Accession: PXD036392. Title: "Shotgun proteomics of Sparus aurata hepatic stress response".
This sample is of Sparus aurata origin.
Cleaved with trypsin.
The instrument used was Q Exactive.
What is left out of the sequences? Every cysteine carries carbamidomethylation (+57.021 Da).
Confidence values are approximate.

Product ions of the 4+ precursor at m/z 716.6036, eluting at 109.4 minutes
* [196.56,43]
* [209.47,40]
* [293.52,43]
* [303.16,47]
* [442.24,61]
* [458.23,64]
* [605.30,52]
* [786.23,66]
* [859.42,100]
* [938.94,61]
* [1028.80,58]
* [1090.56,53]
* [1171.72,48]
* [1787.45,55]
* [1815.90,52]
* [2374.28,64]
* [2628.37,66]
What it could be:
#1 SRVDFLQLMIDSQNNKDPSGVEQDK [0.60]
Measured neutral mass: 2862.385 Da
Matched peaks:
- 458.23: b4
- 605.30: b5
- 859.42: y8
- 1090.56: b9